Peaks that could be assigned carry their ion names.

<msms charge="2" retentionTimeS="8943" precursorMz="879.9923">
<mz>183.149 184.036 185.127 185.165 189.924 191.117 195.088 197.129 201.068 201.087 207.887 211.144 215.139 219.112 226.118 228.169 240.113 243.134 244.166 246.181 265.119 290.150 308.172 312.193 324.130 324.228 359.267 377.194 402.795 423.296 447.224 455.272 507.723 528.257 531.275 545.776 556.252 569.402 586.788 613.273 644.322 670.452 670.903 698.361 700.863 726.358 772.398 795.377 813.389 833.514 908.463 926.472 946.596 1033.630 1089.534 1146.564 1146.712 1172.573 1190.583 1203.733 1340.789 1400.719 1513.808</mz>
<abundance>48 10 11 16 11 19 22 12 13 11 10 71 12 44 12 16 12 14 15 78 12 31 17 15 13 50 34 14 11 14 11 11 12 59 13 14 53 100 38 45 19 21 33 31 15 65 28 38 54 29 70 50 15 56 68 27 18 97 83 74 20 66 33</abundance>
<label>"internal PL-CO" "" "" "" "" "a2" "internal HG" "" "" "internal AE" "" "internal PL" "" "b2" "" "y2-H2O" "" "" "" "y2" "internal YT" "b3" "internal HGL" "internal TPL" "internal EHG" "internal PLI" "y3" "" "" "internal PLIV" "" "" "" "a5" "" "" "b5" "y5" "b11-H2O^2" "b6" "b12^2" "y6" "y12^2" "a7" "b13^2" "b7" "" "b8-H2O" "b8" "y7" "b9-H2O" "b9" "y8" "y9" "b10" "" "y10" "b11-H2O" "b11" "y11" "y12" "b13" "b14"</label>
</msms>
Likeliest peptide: FAAEHGLSIYTPLIVK (0.99)
Modifications: none | Molecular formula: C84H131N19O22 | Precursor error: -0.9 ppm | Bond coverage: 13 of 15 | Species: Chlorobaculum tepidum | Specificity: one end was not made by the enzyme | Order taken from the database: F1-A2, V15-K16

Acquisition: The sample is from Chlorobaculum tepidum TLS. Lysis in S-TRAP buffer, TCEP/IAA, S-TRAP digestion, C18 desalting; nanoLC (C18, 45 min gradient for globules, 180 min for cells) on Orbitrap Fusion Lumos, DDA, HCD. Conditions of this sample: material: whole cell lysate; time: 20 hours post incubation. Digestion protease: trypsin. Note that fragmentation was by HCD.